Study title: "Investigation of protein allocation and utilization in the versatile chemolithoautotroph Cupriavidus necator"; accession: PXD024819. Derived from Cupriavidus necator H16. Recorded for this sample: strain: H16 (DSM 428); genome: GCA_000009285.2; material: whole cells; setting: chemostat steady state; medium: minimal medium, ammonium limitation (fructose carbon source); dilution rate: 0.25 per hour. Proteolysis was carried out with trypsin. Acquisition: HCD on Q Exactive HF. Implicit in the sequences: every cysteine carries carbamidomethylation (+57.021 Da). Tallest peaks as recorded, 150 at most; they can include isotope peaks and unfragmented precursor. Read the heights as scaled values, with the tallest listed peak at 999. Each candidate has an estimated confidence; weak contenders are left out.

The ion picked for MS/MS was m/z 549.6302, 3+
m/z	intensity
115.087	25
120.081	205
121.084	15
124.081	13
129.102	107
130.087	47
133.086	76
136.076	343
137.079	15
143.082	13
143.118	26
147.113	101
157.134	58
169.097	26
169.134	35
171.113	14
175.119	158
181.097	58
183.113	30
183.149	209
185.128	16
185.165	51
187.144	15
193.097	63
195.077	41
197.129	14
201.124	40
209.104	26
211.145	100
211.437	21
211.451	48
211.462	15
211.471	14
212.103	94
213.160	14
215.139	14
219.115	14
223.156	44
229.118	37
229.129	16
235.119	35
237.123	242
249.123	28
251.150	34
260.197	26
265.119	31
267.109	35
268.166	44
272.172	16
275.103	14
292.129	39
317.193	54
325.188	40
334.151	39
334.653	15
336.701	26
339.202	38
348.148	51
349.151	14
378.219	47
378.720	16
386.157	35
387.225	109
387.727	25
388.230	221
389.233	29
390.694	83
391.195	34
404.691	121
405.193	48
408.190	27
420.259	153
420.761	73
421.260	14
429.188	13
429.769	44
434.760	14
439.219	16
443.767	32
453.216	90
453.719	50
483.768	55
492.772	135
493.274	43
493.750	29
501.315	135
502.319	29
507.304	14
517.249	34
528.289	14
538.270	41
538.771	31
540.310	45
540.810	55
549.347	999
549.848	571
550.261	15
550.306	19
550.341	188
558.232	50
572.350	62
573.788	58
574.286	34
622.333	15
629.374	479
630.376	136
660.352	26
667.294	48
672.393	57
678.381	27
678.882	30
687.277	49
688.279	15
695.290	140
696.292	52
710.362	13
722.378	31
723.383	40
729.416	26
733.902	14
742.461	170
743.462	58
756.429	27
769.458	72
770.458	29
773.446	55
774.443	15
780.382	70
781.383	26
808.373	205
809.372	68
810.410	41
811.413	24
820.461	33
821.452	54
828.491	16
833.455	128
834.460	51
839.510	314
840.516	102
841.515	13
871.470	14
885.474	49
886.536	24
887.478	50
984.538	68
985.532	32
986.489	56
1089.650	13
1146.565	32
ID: YQHEHLPLGAIAAAR
Confidence in the match: 99%
Elemental formula: C74H115N23O20 | Calculated mass: 1645.8689 Da | Error: -0.1 ppm | Protein: 2-Keto-3-deoxygluconate kinase (kdgK, Q0K1X2) | Species: Cupriavidus necator
Matched peaks:
  629.374 y7
  136.076 imm. Y
  839.510 y9
  388.230 y4
  183.149 int. LP-28
  808.373 b6
  742.461 y8
  175.119 y1
  420.259 y9(2+)
  695.290 b5
  630.376 y7+i
  501.315 y5
  404.691 b6(2+)
  840.516 y9+i
  211.145 int. LP
  453.216 b7(2+)
  420.761 y9(2+)+i
  780.382 a6
  809.372 b6+i
  572.350 y6
  157.134 int. AI-28
  573.788 b10(2+)
  743.462 y8+i
  317.193 y3
  696.292 b5+i
  348.148 b5(2+)
  558.232 b4
  453.719 b7(2+)+i
  667.294 a5
  405.193 b6(2+)+i
  268.166 int. PLG
  223.156 int. HL-28
  538.270 b9(2+)
  292.129 b2
  339.202 int. PLGA
  267.109 int. HE
  251.150 int. HL
  574.286 b10(2+)+i
  517.249 int. HEHL
  1146.565 b10
  538.771 b9(2+)+i
  678.882 y13(2+)+i
  389.233 y4+i
  502.319 y5+i
  678.381 y13(2+)
  143.118 int. LG-28
  781.383 a6+i
  115.087 int. AA-28
  229.129 y2-17
  185.128 int. AI
  137.079 imm. Y+i
  733.902 y14-17(2+)
  171.113 int. LG
  275.103 b2-17
  421.260 y9(2+)+2i
  429.188 b3
  143.082 int. AA
  841.515 y9+2i
  1089.650 y11